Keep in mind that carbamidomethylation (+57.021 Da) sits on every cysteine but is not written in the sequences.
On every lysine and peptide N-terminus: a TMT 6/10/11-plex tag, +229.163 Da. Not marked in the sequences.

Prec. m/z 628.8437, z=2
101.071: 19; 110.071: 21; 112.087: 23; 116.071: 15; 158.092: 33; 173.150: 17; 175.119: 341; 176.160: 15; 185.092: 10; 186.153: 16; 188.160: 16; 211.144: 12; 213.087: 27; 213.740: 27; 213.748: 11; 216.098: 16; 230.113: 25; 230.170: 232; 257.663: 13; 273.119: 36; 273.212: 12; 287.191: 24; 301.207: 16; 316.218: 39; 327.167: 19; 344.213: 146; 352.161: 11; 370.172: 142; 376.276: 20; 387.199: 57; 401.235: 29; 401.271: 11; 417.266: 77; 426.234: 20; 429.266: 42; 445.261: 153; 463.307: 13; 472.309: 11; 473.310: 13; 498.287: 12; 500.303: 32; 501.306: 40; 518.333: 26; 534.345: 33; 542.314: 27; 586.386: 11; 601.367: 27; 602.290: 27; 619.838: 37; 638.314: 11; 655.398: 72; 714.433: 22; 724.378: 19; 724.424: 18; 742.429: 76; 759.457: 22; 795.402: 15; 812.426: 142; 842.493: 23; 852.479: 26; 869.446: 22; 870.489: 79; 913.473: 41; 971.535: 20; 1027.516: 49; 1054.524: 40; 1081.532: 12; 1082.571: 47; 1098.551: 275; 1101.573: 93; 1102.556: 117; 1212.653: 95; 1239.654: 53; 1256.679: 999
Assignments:
y1	175.119
y3	387.199
y5	602.290
y7	812.426
y8	913.473
b1	344.213
b2	445.261
b3	542.314
b4	655.398
b5	742.429
b6	870.489
b8	1082.571
y1-NH3	158.092
y2-NH3	273.119
y3-NH3	370.172
y7-NH3	795.402
b5-H2O	724.424
b6-H2O	852.479
a1	316.218
a2	417.266
a5	714.433
a6	842.493
precursor-H2O²⁺	619.838
precursor	1256.679
internal PLSQ	426.234
internal PLSQPD	638.314
immonium Q	101.071
immonium R-NH3	112.087
intact tag	230.170
Suggested sequence: NTPLSQPDR
Chance of being right: 0.99
Other contenders: none in contention
Calculated monoisotopic mass: 1255.6724 Da
Share of listed intensity explained: 67%
Bonds covered: 7 of 8
Taxon: Homo sapiens

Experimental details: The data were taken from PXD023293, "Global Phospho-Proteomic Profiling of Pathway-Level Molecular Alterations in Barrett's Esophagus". The sample comes from Homo sapiens. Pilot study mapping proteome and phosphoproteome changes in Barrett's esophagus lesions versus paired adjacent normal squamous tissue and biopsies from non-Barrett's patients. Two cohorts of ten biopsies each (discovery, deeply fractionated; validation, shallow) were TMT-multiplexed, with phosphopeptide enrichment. Sample details: material: esophageal biopsy; multiplexed: Barrett's esophagus, paired adjacent normal and non-Barrett's control biopsies. Protease used: trypsin. What were the spectra measured on? Q Exactive HF-X. Fragment m/z values are singly charged equivalents where a charge could be assigned, and as recorded otherwise.